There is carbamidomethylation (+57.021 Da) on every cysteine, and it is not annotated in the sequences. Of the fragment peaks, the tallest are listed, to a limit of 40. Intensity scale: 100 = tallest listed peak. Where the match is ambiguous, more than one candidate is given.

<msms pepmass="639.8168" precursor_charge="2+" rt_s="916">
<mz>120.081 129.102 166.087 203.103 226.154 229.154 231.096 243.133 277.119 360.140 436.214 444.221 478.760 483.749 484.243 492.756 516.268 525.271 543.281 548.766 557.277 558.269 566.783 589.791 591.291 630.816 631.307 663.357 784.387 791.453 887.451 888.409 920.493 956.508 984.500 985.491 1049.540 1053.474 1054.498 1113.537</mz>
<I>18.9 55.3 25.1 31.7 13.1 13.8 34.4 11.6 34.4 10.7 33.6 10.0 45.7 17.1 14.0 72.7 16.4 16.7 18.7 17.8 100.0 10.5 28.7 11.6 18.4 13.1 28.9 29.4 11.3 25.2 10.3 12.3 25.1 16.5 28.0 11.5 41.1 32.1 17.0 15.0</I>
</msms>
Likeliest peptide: PKCRNQSLEF (very strong)
Mods: only the fixed ones
Formula: C54H87N17O17S
Theoretical neutral mass: 1277.6187 Da
Precursor mass error: +0.3 ppm
Bonds covered: 6 of 9
Protein: A-kinase anchor protein 4 (AKAP4, Q5JQC9)
Protein positions: 458-467
Organism: Homo sapiens
Precursor neutral mass: 1277.619 Da
Peptide ends: one end was not made by the enzyme
Explained peaks: 120.081 immonium F, 166.087 y1, 226.154 b2, 243.133 internal LE, 277.119 y2-18, 436.214 b7^2, 483.749 b8-18^2, 484.243 b8-17^2, 492.756 b8^2, 548.766 b9-17^2, 557.277 b9^2, 591.291 y9^2, 630.816 precursor-18^2, 631.307 precursor-17^2, 784.387 b6, 956.508 a8, 984.500 b8, 1053.474 y8, 1113.537 b9

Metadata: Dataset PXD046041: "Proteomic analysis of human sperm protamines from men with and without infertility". The sample material stems from Homo sapiens. The sample: material: sperm; extract: acid-extracted protamines, gel bands of protamine 1 and 2. Protein cleavage by chymotrypsin. Note that the instrument was Orbitrap Fusion Lumos.